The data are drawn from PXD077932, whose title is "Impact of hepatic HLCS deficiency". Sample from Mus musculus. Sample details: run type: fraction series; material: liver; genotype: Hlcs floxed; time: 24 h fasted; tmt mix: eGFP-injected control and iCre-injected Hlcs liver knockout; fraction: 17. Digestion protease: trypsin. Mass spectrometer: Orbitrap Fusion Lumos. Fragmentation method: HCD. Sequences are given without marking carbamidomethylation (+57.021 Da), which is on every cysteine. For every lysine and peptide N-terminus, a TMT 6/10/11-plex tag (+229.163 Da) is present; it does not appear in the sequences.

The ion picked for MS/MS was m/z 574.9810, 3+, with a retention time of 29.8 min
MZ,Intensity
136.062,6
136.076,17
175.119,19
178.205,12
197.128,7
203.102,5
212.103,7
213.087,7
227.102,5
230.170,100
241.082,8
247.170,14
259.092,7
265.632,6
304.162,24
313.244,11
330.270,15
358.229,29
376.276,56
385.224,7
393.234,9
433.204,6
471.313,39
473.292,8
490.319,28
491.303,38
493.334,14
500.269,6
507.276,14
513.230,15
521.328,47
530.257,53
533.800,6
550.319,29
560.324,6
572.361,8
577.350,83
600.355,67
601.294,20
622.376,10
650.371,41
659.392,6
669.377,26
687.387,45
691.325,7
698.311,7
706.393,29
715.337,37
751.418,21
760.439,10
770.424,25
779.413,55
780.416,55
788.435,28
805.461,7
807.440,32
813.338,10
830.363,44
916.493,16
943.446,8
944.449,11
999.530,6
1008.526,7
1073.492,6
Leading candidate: QLESTQTESNK
Confidence: confident, 99%
Chemical formula: C66[13C]8H125N17[15N]2O27; Monoisotopic mass: 1721.9201 Da; Error: +0.6 ppm; Bond coverage: 10 of 10; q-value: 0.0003; From protein: Kinesin-1 heavy chain (Kif5b, Q61768); Residues: 610-620
Assigned peaks: {"tag ion": 230.170, "b1+": 358.229, "y1+": 376.276, "b2+": 471.313, "y2-NH3+": 473.292, "y2+": 490.319, "y3-NH3+": 560.324, "a3+": 572.361, "y3+": 577.350, "b3+": 600.355, "a4+": 659.392, "b4-H2O+": 669.377, "b4+": 687.387, "y4+": 706.393, "a5+": 760.439, "b5-H2O+": 770.424, "b5+": 788.435, "y5+": 807.440, "b6+": 916.493, "b7-H2O+": 999.530}